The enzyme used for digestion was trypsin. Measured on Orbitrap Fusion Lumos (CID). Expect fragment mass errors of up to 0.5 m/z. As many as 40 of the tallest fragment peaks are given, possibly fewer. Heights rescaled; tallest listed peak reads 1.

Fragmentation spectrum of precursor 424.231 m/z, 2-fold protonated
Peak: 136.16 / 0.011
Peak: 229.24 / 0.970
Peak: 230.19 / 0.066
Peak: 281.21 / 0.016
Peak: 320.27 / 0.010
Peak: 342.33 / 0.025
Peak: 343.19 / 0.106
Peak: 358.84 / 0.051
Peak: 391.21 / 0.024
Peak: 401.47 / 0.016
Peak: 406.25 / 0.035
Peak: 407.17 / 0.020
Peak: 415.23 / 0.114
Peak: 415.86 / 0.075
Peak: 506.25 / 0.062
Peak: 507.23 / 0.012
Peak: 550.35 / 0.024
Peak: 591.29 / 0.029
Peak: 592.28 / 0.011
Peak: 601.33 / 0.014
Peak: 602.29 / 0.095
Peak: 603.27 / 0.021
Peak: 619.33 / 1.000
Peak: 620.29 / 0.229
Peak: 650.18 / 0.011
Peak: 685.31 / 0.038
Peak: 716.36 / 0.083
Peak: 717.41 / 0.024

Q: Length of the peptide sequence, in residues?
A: The peptide has 7 residues.

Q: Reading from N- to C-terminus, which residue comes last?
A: Leucine or isoleucine (L/I).

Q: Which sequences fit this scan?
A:
  IDNYIPI - near certain, 98%

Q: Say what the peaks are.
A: 229.24 = y2 or b2, 342.33 = y3, 343.19 = b3, 415.23 = precursor-H2O++, 506.25 = b4, 507.23 = b4 isotope, 591.29 = a5, 602.29 = b5-NH3, 603.27 = b5-NH3 isotope, 619.33 = y5, 620.29 = y5 isotope, 716.36 = b6

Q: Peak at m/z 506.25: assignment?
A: Peak at m/z 506.25, assigned b4: the first 4 residues (IDNY), charge 1+.

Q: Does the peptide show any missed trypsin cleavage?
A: Count: 0.